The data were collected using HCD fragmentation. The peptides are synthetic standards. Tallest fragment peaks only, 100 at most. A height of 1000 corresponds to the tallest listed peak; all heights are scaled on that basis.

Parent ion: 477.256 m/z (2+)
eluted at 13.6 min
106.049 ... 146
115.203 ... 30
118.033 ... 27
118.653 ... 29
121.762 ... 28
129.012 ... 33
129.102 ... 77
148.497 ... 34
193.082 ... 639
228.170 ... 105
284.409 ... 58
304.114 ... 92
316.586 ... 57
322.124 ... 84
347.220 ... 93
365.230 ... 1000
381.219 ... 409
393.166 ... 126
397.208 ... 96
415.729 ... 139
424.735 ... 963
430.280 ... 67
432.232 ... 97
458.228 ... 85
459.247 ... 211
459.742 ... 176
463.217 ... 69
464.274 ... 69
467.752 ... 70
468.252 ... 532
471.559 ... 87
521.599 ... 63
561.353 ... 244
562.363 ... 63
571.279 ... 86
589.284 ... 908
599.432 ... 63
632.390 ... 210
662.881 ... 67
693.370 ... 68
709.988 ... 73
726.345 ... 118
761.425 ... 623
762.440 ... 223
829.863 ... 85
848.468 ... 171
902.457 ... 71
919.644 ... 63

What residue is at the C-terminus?
It is serine (S).

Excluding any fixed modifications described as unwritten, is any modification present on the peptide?
None.

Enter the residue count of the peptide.
Length: 9 residues.

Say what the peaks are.
y1+ +S (106.049); y2+ +S (193.082); y3+ +E (322.124); y4+ +A (393.166); y6+ +PV (589.284); y7+ +H (726.345); b2+ +KV (228.170); b3+ +H (365.230); b5+ +PV (561.353); b6+ +A (632.390); b7+ +E (761.425); b7++ (381.219); b8+ +S (848.468); b8++ (424.735); y3-H2O+ (304.114); y6-H2O+ (571.279); b3-H2O+ (347.220); b8-H2O++ (415.729); precursor-H2O++ (468.252); int(PVAE) (397.208)

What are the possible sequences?
KVHPVAESS
Conf.: 99%
Could also be: n/a

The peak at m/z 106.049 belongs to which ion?
What appears at m/z 106.049 is y1+, namely the last residue (S), charge 1+.

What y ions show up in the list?
y1, y2, y3, y4, y6 and y7.

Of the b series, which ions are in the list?
b2, b3, b5, b6, b7 and b8.